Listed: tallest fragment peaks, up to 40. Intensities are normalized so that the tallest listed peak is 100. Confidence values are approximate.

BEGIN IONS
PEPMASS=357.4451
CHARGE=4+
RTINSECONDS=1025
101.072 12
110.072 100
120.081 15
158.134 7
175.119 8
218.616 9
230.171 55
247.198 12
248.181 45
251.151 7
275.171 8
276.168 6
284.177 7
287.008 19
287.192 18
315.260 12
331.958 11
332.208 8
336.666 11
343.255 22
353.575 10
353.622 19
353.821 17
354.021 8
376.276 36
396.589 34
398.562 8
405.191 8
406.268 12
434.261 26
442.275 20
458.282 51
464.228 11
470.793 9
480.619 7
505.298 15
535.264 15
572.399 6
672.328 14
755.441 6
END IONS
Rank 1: [TMT6plex]-GFAIHHAGMTR [99%]
Mods: a TMT 6/10/11-plex tag on the N-terminus; Elemental formula: C60[13C]4H100N19[15N]O15S; Precursor error: +0.7 ppm; Backbone bonds with an ion: 9 of 10; Precursor neutral mass: 1425.751 Da; Termini: one end was not made by the enzyme
Annotation: 110.07 = immonium H; 120.08 = immonium F; 175.12 = y1+; 230.17 = whole tag; 276.17 = y2+; 287.19 = b1+; 336.67 = y6++; 405.19 = y7++; 406.27 = a2+; 434.26 = b2+; 464.23 = y4+; 505.30 = b3+; 535.26 = y5+; 672.33 = y6+; 755.44 = b5+

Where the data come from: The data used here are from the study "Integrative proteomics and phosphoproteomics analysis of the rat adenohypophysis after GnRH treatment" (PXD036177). Source species: Rattus norvegicus. Sample conditions: material: adenohypophysis; multiplexed conditions: negative control and GnRH (gonadorelin) treated. The enzyme used for digestion was trypsin. Recorded with HCD fragmentation (instrument: Q Exactive HF).